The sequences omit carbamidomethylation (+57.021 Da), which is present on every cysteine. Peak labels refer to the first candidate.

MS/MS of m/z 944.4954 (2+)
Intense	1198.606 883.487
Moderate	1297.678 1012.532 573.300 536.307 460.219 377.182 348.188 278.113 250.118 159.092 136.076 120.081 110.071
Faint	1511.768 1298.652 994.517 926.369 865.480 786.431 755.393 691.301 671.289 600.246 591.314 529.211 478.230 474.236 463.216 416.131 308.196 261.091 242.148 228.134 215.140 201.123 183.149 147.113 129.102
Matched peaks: y1 +K at 147.11 | y4 +GGS at 348.19 | y5 +D at 463.22 | y8 +PLI at 786.43 | y9 +P at 883.49 | y10 +E at 1012.53 | y11 +W at 1198.61 | y12 +V at 1297.68 | b2 +NY at 278.11 | b3 +V at 377.18 | b4 +T at 478.23 | b5 +L at 591.31 | y1-H2O at 129.10 | y9-H2O at 865.48 | y10-H2O at 994.52 | b4-H2O at 460.22 | b5-H2O at 573.30 | a2 at 250.12 | VT internal at 201.12 | TL internal at 215.14 | PPL internal at 308.20 | PPLID internal at 536.31 | imm. Y at 136.08 | imm. W at 159.09
Best match: NYVTLVWEPPLIDGGSK
Conf.: very strong
Modified residues: none
Monoisotopic mass: 1886.9778 Da
Matched intensity: 78%
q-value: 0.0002
Order taken from the database: N1-Y2, P10-I12, G14-S16

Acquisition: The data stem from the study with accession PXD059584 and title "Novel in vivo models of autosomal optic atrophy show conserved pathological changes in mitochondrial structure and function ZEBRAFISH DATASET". Taxon: Danio rerio. The study tests how loss of Opa1, the gene behind autosomal optic atrophy, affects mitochondrial proteins in vivo, using zebrafish opa1 crispant larvae. Heads of opa1 crispant and buffer-injected control larvae at about 123 hours post fertilisation were compared by label-free proteomics. Conditions of this sample: material: larval heads. Proteins were cut into peptides with trypsin. Which instrument? Q Exactive. Multiply charged fragments may be listed at their singly charged m/z, since the data were charge-deconvoluted.